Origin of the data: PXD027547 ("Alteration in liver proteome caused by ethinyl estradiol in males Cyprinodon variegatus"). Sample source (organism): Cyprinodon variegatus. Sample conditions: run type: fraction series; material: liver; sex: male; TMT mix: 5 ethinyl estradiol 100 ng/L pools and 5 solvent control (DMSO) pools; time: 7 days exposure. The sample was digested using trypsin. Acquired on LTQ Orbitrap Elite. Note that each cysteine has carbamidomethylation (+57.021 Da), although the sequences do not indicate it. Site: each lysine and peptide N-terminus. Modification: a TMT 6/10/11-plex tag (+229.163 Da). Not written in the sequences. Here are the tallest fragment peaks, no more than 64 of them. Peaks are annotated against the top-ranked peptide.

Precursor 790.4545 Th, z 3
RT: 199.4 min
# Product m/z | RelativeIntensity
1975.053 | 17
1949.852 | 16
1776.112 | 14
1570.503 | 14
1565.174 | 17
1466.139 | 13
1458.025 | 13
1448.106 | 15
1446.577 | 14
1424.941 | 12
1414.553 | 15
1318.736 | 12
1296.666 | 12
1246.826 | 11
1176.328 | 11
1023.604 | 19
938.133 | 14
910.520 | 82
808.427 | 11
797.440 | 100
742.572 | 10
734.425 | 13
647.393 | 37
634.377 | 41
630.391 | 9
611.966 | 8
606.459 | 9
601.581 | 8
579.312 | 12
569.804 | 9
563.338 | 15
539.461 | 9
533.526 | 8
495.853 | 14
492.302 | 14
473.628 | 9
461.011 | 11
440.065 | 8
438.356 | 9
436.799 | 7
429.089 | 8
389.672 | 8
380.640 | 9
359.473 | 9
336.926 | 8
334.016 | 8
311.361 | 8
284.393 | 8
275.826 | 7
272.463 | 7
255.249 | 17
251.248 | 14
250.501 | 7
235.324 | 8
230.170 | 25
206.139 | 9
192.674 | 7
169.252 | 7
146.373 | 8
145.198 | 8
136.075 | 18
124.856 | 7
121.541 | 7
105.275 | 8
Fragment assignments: 647.393: y4+, 734.425: y5+, 492.302: b2+, 563.338: b3+, 634.377: b4+, 797.440: b5+, 910.520: b6+, 1023.604: b7+, 136.075: immonium Y, 230.170: whole tag
Putative peptide: YVAAYLLAVLGGNTSPSSK (high, 90%)
Calculated mass: 2368.3408 Da | Matched intensity: 40% | Backbone bonds with an ion: 8 of 18 | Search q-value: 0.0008 | Protein match: Large ribosomal subunit protein P2 (A0A3Q2CU71) | Position in protein: 3-21 | Protein's organism: Cyprinodon variegatus | Observed mass: 2368.342 Da | Stretches of unproven order: Y1-V2, A8-T14, P16-K19